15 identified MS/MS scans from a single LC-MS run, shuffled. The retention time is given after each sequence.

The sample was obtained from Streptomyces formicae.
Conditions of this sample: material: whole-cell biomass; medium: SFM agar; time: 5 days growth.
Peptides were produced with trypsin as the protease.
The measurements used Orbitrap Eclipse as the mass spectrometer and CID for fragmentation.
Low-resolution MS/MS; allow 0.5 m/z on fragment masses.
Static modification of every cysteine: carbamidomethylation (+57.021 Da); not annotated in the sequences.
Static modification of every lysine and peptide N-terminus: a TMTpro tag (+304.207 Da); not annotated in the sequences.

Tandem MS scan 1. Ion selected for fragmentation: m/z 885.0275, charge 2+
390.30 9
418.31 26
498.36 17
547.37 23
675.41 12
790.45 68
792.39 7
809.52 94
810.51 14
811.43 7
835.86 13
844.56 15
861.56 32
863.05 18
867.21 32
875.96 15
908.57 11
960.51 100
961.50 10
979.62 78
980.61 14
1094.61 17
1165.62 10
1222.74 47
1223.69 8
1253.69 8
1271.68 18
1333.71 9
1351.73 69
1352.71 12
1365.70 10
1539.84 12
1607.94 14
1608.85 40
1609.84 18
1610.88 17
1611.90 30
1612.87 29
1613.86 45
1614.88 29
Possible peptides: {"IEGADAVPTLPLLR": "confident, 99%"}
Interpreted peaks: 498.36 (y4), 809.52 (y7), 908.57 (y8), 979.62 (y9), 1094.61 (y10), 1165.62 (y11), 1222.74 (y12), 1351.73 (y13), 418.31 (b1), 547.37 (b2), 675.41 (b4), 790.45 (b5), 861.56 (b6), 960.51 (b7), 1271.68 (b10), 792.39 (y7-NH3), 1333.71 (y13-H2O), 1253.69 (b10-H2O), 390.30 (a1), 875.96 (precursor-H2O++), 810.51 (y7 iso1), 961.50 (b7 iso1), 980.61 (y9 iso1), 1223.69 (y12 iso1), 1352.71 (y13 iso1)
Recorded at 93.0 min

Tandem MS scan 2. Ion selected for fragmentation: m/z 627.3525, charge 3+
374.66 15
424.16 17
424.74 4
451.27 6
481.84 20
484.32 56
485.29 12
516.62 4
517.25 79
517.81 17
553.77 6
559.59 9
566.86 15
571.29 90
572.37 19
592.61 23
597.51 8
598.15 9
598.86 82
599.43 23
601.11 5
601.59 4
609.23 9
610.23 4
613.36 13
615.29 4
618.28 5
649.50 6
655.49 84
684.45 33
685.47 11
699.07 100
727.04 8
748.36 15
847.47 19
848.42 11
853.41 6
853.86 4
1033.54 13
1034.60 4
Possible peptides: {"GDTAVVDAYLSPVLR": "confident, 99%"}
Interpreted peaks: 484.32 (y4), 571.29 (y5), 684.45 (y6), 566.86 (y10++), 649.50 (b4), 748.36 (b5), 374.66 (b5++), 481.84 (b7++), 598.86 (b9++), 655.49 (b10++), 699.07 (b11++), 853.41 (b14++), 424.16 (y7++ or b6++), 517.25 (y9++ or b8++), 847.47 (b6 or y7), 1033.54 (y9 or b8), 485.29 (y4 iso1), 572.37 (y5 iso1), 685.47 (y6 iso1)
Recorded at 87.6 min

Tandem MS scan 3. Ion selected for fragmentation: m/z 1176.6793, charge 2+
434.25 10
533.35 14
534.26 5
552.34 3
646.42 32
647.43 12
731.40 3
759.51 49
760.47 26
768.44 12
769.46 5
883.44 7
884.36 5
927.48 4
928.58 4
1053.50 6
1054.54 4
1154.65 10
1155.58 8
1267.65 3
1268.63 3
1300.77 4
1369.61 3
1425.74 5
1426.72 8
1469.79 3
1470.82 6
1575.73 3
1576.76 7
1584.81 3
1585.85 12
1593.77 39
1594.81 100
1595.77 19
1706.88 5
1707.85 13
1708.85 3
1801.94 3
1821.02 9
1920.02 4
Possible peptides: {"EVLLPAGTITGIDSETK": "confident, 99%"}
Interpreted peaks: 552.34 (y2), 768.44 (y4), 883.44 (y5), 1053.50 (y7), 1154.65 (y8), 1267.65 (y9), 1425.74 (y11), 1593.77 (y13), 1706.88 (y14), 434.25 (b1), 533.35 (b2), 646.42 (b3), 759.51 (b4), 927.48 (b6), 1469.79 (b12), 1584.81 (b13), 1575.73 (y13-H2O), 1576.76 (y13-NH3), 1801.94 (y15-H2O), 731.40 (a4), 647.43 (b3 iso1), 760.47 (b4 iso1), 769.46 (y4 iso1), 884.36 (y5 iso1), 1054.54 (y7 iso1), 1155.58 (y8 iso1)
Recorded at 84.4 min

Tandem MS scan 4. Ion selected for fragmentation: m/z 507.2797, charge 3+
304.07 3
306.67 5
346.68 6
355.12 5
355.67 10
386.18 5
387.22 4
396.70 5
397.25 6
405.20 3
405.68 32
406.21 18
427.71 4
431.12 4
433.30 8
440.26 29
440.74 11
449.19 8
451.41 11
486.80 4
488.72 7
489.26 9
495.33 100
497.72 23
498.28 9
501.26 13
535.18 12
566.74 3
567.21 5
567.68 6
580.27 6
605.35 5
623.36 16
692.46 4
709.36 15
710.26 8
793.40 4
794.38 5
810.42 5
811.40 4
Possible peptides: {"QFETSDGK": "confident, 99%"}
Interpreted peaks: 451.41 (y1), 623.36 (y3), 355.67 (y4++), 433.30 (b1), 580.27 (b2), 709.36 (b3), 810.42 (b4), 405.68 (b4++), 449.19 (b5++), 605.35 (y3-H2O), 794.38 (y5-NH3), 440.26 (b5-H2O++), 497.72 (b6-H2O++), 535.18 (b7++ or y7-H2O++), 501.26 (precursor-H2O+++)
Recorded at 50.3 min

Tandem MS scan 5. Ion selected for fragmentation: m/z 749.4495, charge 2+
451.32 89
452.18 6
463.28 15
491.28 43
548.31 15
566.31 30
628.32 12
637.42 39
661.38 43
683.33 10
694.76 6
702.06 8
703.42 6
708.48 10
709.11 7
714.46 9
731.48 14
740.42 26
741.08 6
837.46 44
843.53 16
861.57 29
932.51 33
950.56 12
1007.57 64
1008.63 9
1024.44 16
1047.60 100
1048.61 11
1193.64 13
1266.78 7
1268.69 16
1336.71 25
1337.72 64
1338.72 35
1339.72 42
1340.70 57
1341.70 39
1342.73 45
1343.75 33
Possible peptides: {"WGLSIADK": "confident, 99%"}
Interpreted peaks: 451.32 (y1), 566.31 (y2), 637.42 (y3), 837.46 (y5), 950.56 (y6), 1007.57 (y7), 491.28 (b1), 548.31 (b2), 661.38 (b3), 861.57 (b5), 932.51 (b6), 1047.60 (b7), 843.53 (b5-H2O), 463.28 (a1), 740.42 (precursor-H2O++), 452.18 (y1 iso1), 1008.63 (y7 iso1), 1048.61 (b7 iso1)
Recorded at 79.9 min

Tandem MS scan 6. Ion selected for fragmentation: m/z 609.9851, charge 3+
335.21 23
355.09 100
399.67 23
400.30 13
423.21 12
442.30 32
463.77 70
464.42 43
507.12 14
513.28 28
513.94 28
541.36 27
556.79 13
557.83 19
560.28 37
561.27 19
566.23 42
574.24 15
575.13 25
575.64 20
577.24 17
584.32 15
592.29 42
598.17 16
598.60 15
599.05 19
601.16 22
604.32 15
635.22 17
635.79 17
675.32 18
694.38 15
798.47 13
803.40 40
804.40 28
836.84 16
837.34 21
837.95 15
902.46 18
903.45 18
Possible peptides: {"HVQEQVQDHFTR": "confident, 99%"}
Interpreted peaks: 423.21 (y3), 560.28 (y4), 675.32 (y5), 803.40 (y6), 902.46 (y7), 442.30 (b1), 541.36 (b2), 335.21 (b3++), 798.47 (b4), 463.77 (b5++), 577.24 (b7++), 513.28 (b6++ or a2), 604.32 (precursor-H2O+++)
Recorded at 43.4 min

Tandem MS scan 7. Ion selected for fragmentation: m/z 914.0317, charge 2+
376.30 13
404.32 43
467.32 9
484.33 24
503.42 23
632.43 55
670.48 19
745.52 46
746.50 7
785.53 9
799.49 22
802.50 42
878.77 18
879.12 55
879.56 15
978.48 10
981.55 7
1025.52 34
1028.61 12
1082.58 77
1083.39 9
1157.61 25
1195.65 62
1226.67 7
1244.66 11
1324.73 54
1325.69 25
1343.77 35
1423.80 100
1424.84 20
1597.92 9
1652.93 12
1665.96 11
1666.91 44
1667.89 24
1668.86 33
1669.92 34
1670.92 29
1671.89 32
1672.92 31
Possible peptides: {"VVELGPEESVPVLR": "confident, 99%"}
Interpreted peaks: 484.33 (y4), 670.48 (y6), 799.49 (y7), 1025.52 (y9), 1082.58 (y10), 1195.65 (y11), 1324.73 (y12), 1423.80 (y13), 404.32 (b1), 503.42 (b2), 632.43 (b3), 745.52 (b4), 802.50 (b5), 1028.61 (b7), 1157.61 (b8), 1244.66 (b9), 1343.77 (b10), 1652.93 (b13), 467.32 (y4-NH3), 785.53 (b5-NH3), 1226.67 (b9-H2O), 376.30 (a1), 746.50 (b4 iso1), 1083.39 (y10 iso1), 1325.69 (y12 iso1), 1424.84 (y13 iso1)
Recorded at 82.6 min

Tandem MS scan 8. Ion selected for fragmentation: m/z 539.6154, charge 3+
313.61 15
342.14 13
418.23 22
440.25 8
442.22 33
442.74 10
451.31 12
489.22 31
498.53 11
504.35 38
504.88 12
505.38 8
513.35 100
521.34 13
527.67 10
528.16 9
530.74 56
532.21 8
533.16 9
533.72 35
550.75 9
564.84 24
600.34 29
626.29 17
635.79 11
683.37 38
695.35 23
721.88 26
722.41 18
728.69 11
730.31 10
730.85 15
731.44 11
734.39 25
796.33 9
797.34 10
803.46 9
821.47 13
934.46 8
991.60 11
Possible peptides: {"TVNDSLGHAAGDR": "confident, 99%"}
Interpreted peaks: 418.23 (y4), 489.22 (y5), 626.29 (y6), 313.61 (y6++), 683.37 (y7), 342.14 (y7++), 796.33 (y8), 442.22 (y9++), 734.39 (b4), 821.47 (b5), 934.46 (b6), 991.60 (b7), 564.84 (b8++), 600.34 (b9++), 635.79 (b10++), 721.88 (b12++), 803.46 (b5-H2O), 533.72 (precursor-H2O+++)
Recorded at 40.2 min

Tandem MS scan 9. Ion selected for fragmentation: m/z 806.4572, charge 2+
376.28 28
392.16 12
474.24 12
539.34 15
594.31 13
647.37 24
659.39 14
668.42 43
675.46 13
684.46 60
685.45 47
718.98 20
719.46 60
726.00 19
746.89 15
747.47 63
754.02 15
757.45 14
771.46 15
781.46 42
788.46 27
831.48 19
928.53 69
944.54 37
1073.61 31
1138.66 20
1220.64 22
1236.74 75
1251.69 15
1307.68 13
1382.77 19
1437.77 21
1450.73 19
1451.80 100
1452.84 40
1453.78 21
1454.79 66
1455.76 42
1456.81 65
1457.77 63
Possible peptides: {"AYELFPILGER": "confident, 99%"}
Interpreted peaks: 474.24 (y4), 684.46 (y6), 831.48 (y7), 944.54 (y8), 1073.61 (y9), 1236.74 (y10), 376.28 (b1), 539.34 (b2), 668.42 (b3), 781.46 (b4), 928.53 (b5), 1138.66 (b7), 1251.69 (b8), 1437.77 (b10)
Recorded at 97.6 min

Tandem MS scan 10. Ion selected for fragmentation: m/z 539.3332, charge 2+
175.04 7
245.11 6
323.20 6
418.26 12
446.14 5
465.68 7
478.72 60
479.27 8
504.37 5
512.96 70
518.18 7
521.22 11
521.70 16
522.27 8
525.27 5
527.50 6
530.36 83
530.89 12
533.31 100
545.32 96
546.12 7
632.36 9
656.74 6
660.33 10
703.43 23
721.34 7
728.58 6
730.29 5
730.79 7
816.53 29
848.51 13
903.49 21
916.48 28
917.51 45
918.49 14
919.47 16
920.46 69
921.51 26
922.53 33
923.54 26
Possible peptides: {"IDVAISR": "confident, 99%"}
Interpreted peaks: 175.04 (y1), 446.14 (y4), 545.32 (y5), 660.33 (y6), 418.26 (b1), 533.31 (b2), 632.36 (b3), 703.43 (b4), 816.53 (b5), 903.49 (b6), 245.11 (y2-NH3), 530.36 (precursor-H2O++)
Recorded at 60.1 min

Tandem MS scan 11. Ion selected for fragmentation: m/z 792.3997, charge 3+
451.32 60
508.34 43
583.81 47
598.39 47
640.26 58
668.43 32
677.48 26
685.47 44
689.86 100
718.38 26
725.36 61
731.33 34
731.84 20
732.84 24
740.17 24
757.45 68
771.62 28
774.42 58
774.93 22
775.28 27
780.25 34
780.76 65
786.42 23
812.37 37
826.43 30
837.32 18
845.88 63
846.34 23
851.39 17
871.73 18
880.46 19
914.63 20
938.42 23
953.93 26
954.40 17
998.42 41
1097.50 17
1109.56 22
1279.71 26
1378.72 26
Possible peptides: {"VDFANSYDNMQTSFK": "confident, 99%"}
Interpreted peaks: 451.32 (y1), 598.39 (y2), 685.47 (y3), 914.63 (y5), 851.39 (b5), 938.42 (b6), 731.33 (b10++), 845.88 (b12++), 880.46 (b13-H2O++), 953.93 (b14-H2O++)
Recorded at 76.8 min

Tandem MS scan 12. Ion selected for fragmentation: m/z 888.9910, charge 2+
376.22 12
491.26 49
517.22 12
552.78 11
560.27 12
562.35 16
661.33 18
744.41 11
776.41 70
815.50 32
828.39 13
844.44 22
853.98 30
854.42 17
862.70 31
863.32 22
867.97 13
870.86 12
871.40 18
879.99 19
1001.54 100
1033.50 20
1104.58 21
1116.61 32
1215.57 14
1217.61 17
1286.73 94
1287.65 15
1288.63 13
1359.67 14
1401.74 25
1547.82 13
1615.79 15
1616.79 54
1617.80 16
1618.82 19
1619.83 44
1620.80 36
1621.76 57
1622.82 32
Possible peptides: {"ADAVDSVAALASQVR": "confident, 99%"}
Interpreted peaks: 560.27 (y5), 744.41 (y7), 815.50 (y8), 1001.54 (y10), 1116.61 (y11), 1215.57 (y12), 1286.73 (y13), 1401.74 (y14), 376.22 (b1), 491.26 (b2), 562.35 (b3), 661.33 (b4), 776.41 (b5), 863.32 (b6), 1033.50 (b8), 1104.58 (b9), 1217.61 (b10), 879.99 (precursor-H2O++), 1287.65 (y13 iso1)
Recorded at 83.1 min

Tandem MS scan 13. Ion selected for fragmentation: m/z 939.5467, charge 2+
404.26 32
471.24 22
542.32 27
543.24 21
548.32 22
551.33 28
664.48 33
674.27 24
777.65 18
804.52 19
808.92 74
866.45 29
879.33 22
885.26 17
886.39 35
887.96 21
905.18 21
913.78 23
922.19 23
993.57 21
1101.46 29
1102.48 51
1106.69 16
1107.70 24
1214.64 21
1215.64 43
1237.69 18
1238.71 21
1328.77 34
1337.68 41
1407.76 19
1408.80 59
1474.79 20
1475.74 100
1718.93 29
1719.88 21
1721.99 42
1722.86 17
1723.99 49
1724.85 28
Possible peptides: {"VFLLSELMVAPAQR": "confident, 99%"}
Interpreted peaks: 471.24 (y4), 542.32 (y5), 1101.46 (y10), 1214.64 (y11), 1474.79 (y13), 404.26 (b1), 551.33 (b2), 777.65 (b4), 993.57 (b6), 1106.69 (b7), 1237.69 (b8), 1407.76 (b10), 664.48 (b3 or y12++)
Recorded at 106.2 min

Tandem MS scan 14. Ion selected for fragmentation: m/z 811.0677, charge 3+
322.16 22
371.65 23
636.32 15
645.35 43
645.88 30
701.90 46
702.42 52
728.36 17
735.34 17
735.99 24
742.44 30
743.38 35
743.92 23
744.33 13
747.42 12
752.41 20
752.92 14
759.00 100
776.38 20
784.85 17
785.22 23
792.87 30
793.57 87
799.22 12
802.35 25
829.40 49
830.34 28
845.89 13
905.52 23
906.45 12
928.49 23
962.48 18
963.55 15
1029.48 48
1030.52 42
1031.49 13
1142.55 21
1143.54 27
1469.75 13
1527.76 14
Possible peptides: {"SHNVYGPTEITVTCTEYR": "confident, 99%"}
Interpreted peaks: 728.36 (y5), 829.40 (y6), 928.49 (y7), 1029.48 (y8), 1142.55 (y9), 1469.75 (y12), 735.34 (y12++), 845.89 (y14++), 322.16 (b3++), 742.44 (b4), 371.65 (b4++), 905.52 (b5), 962.48 (b6), 645.35 (b9++), 701.90 (b10++), 752.41 (b11++), 802.35 (b12++), 1143.54 (b8-NH3), 743.38 (b11-H2O++), 792.87 (b12-H2O++), 636.32 (y10++ or b9-H2O++), 830.34 (y6 iso1), 906.45 (b5 iso1)
Recorded at 60.3 min

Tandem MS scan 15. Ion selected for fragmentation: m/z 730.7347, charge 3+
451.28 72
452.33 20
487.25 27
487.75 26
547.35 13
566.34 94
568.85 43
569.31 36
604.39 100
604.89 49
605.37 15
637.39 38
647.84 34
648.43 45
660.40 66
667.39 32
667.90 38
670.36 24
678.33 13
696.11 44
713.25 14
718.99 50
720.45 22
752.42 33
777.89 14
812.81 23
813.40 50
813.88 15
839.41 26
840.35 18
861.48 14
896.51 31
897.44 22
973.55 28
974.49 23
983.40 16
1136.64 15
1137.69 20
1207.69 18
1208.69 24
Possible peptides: {"NQISLLYASGSDADK": "confident, 99%"}
Interpreted peaks: 451.28 (y1), 566.34 (y2), 637.39 (y3), 752.42 (y4), 839.41 (y5), 896.51 (y6), 983.40 (y7), 547.35 (b2), 660.40 (b3), 973.55 (b6), 487.25 (b6++), 1136.64 (b7), 568.85 (b7++), 1207.69 (b8), 604.39 (b8++), 647.84 (b9++), 777.89 (b12++), 813.40 (b13++), 667.39 (b10-H2O++), 861.48 (b14-H2O++), 452.33 (y1 iso1), 897.44 (y6 iso1)
Recorded at 74.5 min